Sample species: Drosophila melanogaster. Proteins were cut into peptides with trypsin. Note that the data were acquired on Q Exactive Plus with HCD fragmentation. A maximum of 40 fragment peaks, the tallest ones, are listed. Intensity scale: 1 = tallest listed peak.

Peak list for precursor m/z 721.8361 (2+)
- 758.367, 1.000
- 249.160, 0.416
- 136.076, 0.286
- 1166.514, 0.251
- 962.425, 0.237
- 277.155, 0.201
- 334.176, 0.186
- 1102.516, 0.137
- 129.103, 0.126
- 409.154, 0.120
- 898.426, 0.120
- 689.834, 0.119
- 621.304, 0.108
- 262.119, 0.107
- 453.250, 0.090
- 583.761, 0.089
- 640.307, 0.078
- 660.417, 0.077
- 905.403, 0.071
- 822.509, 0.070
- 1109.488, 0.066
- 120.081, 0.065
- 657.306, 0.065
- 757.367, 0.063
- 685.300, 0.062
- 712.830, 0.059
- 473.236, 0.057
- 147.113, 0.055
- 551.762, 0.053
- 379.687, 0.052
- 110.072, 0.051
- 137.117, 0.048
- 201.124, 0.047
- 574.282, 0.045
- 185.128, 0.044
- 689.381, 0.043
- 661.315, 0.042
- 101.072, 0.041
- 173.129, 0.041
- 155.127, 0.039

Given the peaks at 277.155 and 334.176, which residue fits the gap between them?
The residue matching the gap of 57.021 is glycine (G), residue mass 57.021.

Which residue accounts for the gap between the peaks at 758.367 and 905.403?
The spacing comes out at 147.036. That corresponds to methionine (M) with oxidation, residue mass 147.035.

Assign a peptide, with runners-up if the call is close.
- YLGFGM(ox)PSTSGSGR(+10)	0.99

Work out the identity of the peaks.
mz,ion
185.128,y1+
473.236,y5+
574.282,y6+
661.315,y7+
758.367,y8+
379.687,y8++
905.403,y9+
962.425,y10+
1109.488,y11+
1166.514,y12+
583.761,y12++
640.307,y13++
277.155,b2+
334.176,b3+
685.300,b6+
898.426,y10-CH4SO+
1102.516,y12-CH4SO+
551.762,y12-CH4SO++
621.304,b6-CH4SO+
249.160,a2+
657.306,a6+
689.834,p-CH4SO++
712.830,p-H2O++
262.119,int GFG
409.154,int GFGM(ox)
120.081,immonium F
136.076,immonium Y

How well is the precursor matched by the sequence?
Referenced to the computed m/z of 721.8340, the error is +2.8 ppm.

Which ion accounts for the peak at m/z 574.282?
The ion observed at m/z 574.282 is y6+. It represents the last 6 residues (TSGSGR), charge 1+.